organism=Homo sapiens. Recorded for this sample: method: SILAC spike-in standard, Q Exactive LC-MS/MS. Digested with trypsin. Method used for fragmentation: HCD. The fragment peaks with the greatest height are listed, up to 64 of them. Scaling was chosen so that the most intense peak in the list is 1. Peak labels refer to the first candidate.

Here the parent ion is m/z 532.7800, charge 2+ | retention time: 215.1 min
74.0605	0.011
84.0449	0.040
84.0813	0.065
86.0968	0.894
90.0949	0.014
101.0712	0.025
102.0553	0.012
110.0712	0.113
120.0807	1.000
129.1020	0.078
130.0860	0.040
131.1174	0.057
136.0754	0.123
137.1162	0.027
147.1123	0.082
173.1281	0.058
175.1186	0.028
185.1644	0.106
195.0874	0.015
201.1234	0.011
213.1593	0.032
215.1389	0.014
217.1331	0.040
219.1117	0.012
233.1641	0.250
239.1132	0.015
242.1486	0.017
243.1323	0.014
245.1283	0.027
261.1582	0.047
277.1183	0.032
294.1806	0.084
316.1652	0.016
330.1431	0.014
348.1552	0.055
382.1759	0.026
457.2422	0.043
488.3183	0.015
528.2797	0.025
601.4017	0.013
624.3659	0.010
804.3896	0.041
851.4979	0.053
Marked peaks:
* 147.1123 = y1+ +K
* 294.1806 = y2+ +F
* 457.2422 = y3+ +Y
* 528.2797 = y4+ +A
* 804.3896 = y6+ +Q(deam)F
* 261.1582 = b2+ +FL
* 129.1020 = y1-H2O+
* 130.0860 = y1-NH3+
* 233.1641 = a2+
* 215.1389 = internal LQ(deam)-CO
* 219.1117 = internal FA
* 243.1323 = internal LQ(deam)
* 277.1183 = internal Q(deam)F
* 348.1552 = internal Q(deam)FA
* 382.1759 = internal FAY
* 84.0813 = K-NH3 immonium
* 86.0968 = L/I immonium
* 120.0807 = F immonium
* 136.0754 = Y immonium
Shortlist:
* FLQ(deam)FAYFK - 0.90
Elemental formula: C56H73N9O12
Calculated monoisotopic mass: 1063.5379 Da
Precursor error: +7.1 ppm
Matched intensity: 79%
Source protein: Cartilage-associated protein (CRTAP, O75718)
Location: 150-157
Organism: Homo sapiens
Observed mass: 1063.545 Da
Order not shown by the fragments: F1-L2, Q3-F4